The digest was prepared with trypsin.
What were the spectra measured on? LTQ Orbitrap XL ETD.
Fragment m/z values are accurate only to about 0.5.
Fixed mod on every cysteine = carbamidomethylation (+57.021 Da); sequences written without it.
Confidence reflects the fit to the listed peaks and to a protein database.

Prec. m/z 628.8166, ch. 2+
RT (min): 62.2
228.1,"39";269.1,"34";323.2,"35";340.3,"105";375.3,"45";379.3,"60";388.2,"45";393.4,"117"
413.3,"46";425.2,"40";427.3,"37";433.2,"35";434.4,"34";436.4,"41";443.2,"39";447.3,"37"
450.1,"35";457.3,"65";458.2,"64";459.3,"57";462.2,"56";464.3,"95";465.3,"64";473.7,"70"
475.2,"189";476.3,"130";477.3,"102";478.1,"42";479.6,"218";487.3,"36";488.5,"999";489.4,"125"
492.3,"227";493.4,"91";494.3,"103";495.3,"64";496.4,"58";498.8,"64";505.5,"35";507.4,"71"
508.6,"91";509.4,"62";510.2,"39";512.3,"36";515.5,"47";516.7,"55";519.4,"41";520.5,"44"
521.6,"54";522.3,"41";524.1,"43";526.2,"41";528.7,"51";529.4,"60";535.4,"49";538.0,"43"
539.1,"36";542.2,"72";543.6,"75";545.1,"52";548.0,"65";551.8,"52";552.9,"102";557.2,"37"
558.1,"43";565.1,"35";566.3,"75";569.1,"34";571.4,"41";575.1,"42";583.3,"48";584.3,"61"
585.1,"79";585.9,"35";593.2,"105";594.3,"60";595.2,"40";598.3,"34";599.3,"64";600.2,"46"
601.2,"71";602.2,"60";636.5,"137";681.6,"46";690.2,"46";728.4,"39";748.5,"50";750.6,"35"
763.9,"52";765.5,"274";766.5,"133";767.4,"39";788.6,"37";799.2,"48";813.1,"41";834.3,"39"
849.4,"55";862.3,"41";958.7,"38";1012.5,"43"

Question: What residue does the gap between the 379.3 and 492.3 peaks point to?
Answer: With a residue mass of 113.1, leucine or isoleucine (L/I) matches the gap of 113.0.

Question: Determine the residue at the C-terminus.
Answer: R = arginine.

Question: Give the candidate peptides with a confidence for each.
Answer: (-17.03)-QGLPLEENFAR - 0.99

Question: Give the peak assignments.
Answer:
y8^2+	488.5
y6	765.5
b5	492.3
y8-18^2+	479.6
y5	636.5
y6 iso1	766.5
y3	393.4
b5 iso1	493.4
y4	507.4
b4	379.3
y6-17	748.5
y3-18	375.3
b7	750.6

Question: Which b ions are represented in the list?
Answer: b4, b5 and b7.